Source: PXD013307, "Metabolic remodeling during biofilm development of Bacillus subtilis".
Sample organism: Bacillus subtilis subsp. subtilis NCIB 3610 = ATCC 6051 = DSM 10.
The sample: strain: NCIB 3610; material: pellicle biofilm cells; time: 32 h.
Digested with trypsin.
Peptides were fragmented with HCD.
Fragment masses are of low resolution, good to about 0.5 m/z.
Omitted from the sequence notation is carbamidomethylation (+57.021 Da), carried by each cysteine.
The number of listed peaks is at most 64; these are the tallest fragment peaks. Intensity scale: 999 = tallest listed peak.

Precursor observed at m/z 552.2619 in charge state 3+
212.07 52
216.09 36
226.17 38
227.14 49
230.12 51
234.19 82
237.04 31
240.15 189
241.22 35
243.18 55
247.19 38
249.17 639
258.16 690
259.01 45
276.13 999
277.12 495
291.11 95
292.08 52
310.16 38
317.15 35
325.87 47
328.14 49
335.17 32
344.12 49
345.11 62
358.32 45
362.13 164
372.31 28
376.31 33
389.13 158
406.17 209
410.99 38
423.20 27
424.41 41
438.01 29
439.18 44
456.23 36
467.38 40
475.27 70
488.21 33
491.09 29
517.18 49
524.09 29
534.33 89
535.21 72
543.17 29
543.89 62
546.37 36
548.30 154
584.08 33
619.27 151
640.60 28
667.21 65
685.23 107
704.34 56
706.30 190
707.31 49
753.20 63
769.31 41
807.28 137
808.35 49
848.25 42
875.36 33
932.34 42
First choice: NDKPETYTSAWAGSK (prob. 99%)
Modifications: none
Molecular formula: C72H107N19O26
From protein: Uncharacterized membrane protein YvbJ (yvbJ, O32247)
Residues: 465-479
Taxon: Bacillus subtilis
Residues whose order the peaks leave open: N1-D2, K3-T6, S14-K15
Fragment annotation: 706.30 y7 | 362.13 y4 | 548.30 y5 | 619.27 y6 | 807.28 y8 | 685.23 b6 | 291.11 y3 | 234.19 y2 | 475.27 b8^2 | 667.21 b6-H2O | 230.12 b2 | 707.31 y7 iso1 | 344.12 y4-H2O | 808.35 y8 iso1 | 848.25 b7 | 216.09 y2-H2O